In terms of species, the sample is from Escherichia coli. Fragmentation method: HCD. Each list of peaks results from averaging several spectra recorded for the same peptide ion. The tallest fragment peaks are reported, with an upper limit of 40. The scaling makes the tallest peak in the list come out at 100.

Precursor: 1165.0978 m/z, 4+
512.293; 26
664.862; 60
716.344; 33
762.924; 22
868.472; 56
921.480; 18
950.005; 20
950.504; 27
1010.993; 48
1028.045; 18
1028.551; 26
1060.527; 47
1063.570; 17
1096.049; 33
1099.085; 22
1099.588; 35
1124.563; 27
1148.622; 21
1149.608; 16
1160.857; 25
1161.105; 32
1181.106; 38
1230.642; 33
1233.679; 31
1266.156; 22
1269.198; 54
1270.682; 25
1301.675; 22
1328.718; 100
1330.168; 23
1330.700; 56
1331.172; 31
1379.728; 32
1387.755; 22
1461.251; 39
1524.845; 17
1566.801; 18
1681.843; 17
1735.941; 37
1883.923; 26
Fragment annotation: y9++ at 512.293 | y12+ +PHA at 1328.718 | y12++ at 664.862 | y14+ +PV at 1524.845 | y14++ at 762.924 | y17++ +YPN[+0.9840] at 950.504 | y19++ +GV at 1028.551 | y21++ +AA at 1099.588 | y27++ at 1387.755 | b6+ at 716.344 | b14+ at 1566.801 | b15+ +D at 1681.843 | b17+ +MA at 1883.923 | b18++ +H at 1010.993 | b19++ +V at 1060.527 | b20++ +A at 1096.049 | b21++ +G at 1124.563 | b22++ +L at 1181.106 | b23++ +V at 1230.642 | b24++ +A at 1266.156 | b25++ +A at 1301.675 | b26++ +G at 1330.168 | b27++ +V at 1379.728 | b28++ +Y at 1461.251 | precursor-NH3++++ at 1160.857 | precursor-NH3++++ 13C at 1161.105
Plausible peptides:
1. MREIADSIGAYLFVDMAHVAGLVAAGVYPN[+0.9840]PVPHAHVVTTTTHK, probability 90%
Modifications: deamidation on N30; Formula: C210H326N56O60S2; Calculated monoisotopic mass: 4656.3621 Da; Bonds covered: 18 of 43; Organism: Escherichia coli